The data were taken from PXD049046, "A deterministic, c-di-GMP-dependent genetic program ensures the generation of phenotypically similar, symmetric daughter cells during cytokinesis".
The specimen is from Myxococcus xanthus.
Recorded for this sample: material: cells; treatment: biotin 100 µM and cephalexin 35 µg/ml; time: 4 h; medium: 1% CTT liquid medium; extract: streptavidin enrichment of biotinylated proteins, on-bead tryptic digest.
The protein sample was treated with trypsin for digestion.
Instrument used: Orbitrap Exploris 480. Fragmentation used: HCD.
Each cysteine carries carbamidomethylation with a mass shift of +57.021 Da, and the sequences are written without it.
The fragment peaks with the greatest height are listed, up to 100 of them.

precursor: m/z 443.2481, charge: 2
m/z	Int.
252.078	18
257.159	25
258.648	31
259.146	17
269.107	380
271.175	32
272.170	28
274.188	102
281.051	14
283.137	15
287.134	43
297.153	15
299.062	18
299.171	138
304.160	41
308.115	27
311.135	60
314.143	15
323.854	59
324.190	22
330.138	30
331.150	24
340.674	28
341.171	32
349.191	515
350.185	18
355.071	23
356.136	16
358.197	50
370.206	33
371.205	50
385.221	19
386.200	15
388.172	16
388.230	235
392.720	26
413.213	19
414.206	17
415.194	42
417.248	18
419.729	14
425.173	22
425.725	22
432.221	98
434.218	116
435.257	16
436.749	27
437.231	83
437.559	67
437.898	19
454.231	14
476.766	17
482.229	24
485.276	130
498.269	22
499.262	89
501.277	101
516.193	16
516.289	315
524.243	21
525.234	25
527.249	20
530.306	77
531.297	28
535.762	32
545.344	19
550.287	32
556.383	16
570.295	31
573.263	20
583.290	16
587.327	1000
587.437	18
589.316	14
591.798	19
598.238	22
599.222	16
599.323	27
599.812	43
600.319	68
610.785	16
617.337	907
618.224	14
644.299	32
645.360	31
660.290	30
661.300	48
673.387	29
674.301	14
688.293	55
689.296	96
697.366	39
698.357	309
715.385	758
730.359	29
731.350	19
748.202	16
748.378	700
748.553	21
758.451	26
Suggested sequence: GLQAQNVR, probability 99%
Mods: none; Precursor mass error: -1.3 ppm; Matched intensity: 39%; Bonds covered: 5 of 7; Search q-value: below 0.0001; Neutral mass: 884.482 Da; Order taken from the database: G1-L2, V7-R8
Peak annotations: 257.159 y2-NH3, 258.648 y4(2+), 271.175 a3, 274.188 y2, 299.171 b3, 314.143 int AQN, 358.197 y6(2+), 370.206 b4, 371.205 y3-NH3, 388.230 y3, 413.213 int AQNV, 498.269 b5, 499.262 y4-NH3, 516.289 y4, 570.295 y5-NH3, 587.327 y5, 698.357 y6-NH3, 715.385 y6
Probable second peptide in the scan: HMSGGQLR (2+, m/z 443.22): 269.107 b2, 356.136 b3, 530.306 y5, 598.238 b6, 617.337 y6, 748.378 y7